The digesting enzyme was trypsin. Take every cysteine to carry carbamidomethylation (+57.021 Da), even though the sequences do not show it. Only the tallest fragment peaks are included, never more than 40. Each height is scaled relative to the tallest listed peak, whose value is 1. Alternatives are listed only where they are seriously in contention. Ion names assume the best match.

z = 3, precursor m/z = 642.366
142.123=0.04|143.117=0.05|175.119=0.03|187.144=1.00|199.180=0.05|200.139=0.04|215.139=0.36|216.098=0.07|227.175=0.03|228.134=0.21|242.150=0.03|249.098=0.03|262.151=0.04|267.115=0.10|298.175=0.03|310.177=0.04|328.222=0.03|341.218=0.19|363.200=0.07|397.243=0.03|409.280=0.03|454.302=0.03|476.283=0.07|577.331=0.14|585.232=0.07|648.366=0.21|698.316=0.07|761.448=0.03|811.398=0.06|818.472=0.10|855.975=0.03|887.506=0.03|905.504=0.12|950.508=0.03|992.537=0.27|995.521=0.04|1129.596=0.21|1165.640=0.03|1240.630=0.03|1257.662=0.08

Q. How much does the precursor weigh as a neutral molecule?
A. 1924.076 Da, from (m/z − 1.00728) × 3.

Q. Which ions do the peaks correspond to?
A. y1 = 175.119; a2 = 187.144; int. LL-CO = 199.180; int. LN-CO = 200.139; b2 = 215.139; int. LL = 227.175; int. LN = 228.134; int. LQ = 242.150; y2 = 262.151; b3 = 328.222; int. LLN = 341.218; y3 = 363.200; int. LLNL = 454.302; y4 = 476.283; y5 = 577.331; y6 = 648.366; y7 = 761.448; y8 = 818.472; y16++ = 855.975; y9 = 905.504; y10 = 992.537; y11 = 1129.596; y12-NH3 = 1240.630; y12 = 1257.662

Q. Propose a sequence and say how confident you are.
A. TLLNLLQHSSGIATLTSR [very strong]

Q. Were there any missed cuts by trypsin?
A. No missed cleavages.